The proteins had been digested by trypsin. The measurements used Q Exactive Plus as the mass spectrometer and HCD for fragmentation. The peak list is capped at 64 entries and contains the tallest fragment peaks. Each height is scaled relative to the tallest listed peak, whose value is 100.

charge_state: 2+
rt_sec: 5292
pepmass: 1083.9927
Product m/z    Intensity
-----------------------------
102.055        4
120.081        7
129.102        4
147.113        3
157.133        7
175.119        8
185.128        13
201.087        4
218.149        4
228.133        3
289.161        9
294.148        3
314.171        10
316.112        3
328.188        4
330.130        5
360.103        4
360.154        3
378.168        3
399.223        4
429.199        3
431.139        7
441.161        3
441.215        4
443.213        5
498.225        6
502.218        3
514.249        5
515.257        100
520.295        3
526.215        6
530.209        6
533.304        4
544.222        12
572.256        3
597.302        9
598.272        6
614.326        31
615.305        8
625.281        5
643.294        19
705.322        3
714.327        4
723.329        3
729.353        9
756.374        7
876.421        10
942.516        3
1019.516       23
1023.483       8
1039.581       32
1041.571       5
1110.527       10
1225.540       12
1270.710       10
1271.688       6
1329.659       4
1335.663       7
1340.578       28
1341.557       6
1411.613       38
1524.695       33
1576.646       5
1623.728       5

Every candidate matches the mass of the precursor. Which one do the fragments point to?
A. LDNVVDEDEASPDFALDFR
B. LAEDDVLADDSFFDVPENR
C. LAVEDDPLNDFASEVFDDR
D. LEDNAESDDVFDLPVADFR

LAEDDVLADDSFFDVPENR, option B. How many b and y ions match? 1 for A, 18 for B, 5 for C and 1 for D.

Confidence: 0.99
Fragment ions: [(102.055, "immonium E"), (120.081, "immonium F"), (157.133, "a2"), (175.119, "y1"), (185.128, "b2"), (201.087, "internal-AE"), (289.161, "y2"), (314.171, "b3"), (316.112, "internal-AED"), (328.188, "internal-DVL"), (330.130, "internal-DDV"), (360.103, "internal-EDD"), (399.223, "internal-DVLA"), (429.199, "b4"), (431.139, "internal-AEDD"), (443.213, "internal-DDVL"), (498.225, "y4-NH3"), (515.257, "y4"), (526.215, "b5-H2O"), (544.222, "b5"), (597.302, "y5-NH3"), (614.326, "y5"), (625.281, "b6-H2O"), (643.294, "b6"), (729.353, "y6"), (756.374, "b7"), (876.421, "y7"), (1023.483, "y8"), (1110.527, "y9"), (1225.540, "y10"), (1340.578, "y11"), (1411.613, "y12"), (1524.695, "y13")]